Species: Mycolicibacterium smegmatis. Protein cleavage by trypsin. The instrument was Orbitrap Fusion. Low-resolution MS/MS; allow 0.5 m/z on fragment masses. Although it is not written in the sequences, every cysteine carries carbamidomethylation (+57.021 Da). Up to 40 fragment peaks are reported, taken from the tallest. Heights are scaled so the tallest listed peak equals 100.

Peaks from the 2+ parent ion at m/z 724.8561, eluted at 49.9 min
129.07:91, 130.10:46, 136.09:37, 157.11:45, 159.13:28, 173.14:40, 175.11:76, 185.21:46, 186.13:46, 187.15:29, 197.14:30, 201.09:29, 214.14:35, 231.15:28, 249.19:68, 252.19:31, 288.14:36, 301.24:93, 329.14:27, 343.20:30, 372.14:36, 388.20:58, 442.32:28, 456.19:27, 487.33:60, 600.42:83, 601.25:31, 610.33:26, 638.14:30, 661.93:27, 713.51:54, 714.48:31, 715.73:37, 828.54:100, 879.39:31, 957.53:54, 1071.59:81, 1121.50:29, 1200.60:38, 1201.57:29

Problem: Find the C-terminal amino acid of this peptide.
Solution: It is arginine (R).

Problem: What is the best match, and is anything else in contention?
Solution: M[+15.9949]TENEDILVNVR 99%

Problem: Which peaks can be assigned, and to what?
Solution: 175.11 [y1] | 388.20 [y3] | 487.33 [y4] | 600.42 [y5] | 713.51 [y6] | 828.54 [y7] | 957.53 [y8] | 1071.59 [y9] | 1200.60 [y10] | 249.19 [b2] | 157.11 [y1-18] | 231.15 [b2-18] | 715.73 [precursor-18(2+)] | 601.25 [y5 M+1] | 714.48 [y6 M+1] | 1201.57 [y10 M+1]